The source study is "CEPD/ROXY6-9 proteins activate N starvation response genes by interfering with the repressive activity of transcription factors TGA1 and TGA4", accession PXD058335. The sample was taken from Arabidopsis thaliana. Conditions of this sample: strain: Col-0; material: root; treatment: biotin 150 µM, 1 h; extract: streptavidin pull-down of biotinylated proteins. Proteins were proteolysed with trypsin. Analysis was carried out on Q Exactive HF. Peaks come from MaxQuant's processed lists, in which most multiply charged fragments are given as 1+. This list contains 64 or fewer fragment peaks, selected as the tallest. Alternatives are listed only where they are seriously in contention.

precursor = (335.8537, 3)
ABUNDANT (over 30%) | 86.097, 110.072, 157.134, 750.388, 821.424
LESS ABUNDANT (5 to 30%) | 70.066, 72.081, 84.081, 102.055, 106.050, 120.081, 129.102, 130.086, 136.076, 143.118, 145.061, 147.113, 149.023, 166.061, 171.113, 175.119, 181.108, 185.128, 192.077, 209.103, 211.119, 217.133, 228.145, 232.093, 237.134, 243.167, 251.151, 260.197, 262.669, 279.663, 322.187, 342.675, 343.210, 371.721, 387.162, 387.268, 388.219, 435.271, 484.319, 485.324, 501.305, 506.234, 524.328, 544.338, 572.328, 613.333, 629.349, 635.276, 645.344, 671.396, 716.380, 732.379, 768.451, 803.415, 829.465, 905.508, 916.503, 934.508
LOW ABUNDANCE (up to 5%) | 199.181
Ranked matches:
#1 ALAHLLHGSS | 95%
Modifications: none
Elemental formula: C44H72N14O13
Precursor error: -1.0 ppm
Share of listed intensity explained: 51%
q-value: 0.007
Measured neutral mass: 1004.539 Da
Residues the ladder does not order: H7-S9
Assignments:
imm(L/I)	86.10
a2	157.13
y8	821.42
y7	750.39
imm(H)	110.07
internal-AH	209.10
y9	934.51
internal-LAH	322.19
y6	613.33
b2	185.13
y4	387.16
y7-18	732.38
internal-HL	251.15
y1	106.05
y8-18	803.42
y9-18	916.50
y3-18	232.09
internal-GS	145.06
internal-LAHL	435.27
internal-AH-28	181.11